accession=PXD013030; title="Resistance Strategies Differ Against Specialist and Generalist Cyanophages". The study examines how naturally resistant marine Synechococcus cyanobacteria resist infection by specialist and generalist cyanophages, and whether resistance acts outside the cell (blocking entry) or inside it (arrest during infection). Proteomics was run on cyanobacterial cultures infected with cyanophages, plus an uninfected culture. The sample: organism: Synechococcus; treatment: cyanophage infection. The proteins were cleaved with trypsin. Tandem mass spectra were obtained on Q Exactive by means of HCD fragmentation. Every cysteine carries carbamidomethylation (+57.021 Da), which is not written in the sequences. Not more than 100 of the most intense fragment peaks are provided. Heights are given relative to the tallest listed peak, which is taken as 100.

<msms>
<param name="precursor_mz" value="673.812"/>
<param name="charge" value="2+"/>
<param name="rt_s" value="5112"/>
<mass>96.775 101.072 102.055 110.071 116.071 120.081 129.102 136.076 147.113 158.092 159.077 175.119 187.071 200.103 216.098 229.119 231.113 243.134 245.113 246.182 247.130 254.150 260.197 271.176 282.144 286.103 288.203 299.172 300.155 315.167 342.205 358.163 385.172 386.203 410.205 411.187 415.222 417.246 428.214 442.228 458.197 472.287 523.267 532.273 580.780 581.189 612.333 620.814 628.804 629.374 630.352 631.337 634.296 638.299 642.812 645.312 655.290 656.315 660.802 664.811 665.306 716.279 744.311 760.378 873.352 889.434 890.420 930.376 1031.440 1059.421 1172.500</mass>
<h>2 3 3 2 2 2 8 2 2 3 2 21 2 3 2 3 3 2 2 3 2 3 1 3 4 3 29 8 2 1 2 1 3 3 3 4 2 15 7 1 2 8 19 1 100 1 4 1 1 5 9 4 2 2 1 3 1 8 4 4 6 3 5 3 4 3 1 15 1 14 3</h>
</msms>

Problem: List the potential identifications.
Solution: {"ADDREEVDQ[+0.9840]LR": "99%"}

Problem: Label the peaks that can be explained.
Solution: 102.06: Imm-E | 158.09: y1-NH3 | 159.08: a2 | 175.12: y1 | 187.07: b2 | 229.12: internal EV | 243.13: internal Q[+0.9840]L | 271.18: y2-NH3 | 288.20: y2 | 358.16: internal EEV | 417.25: y3 | 458.20: b4 | 523.27: y8(2+) | 532.27: y4 | 580.78: y9(2+) | 631.34: y5 | 638.30: y10(2+) | 664.81: p-H2O(2+) | 665.31: p-NH3(2+) | 716.28: b6 | 760.38: y6 | 889.43: y7 | 930.38: b8 | 1059.42: b9 | 1172.50: b10

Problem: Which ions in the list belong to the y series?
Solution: y1, y2, y3, y4, y5, y6, y7, y8, y9 and y10.

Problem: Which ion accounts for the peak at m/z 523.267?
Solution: The peak at m/z 523.267 is the ion y8(2+), which here means the last 8 residues (REEVDQLR), charge 2+.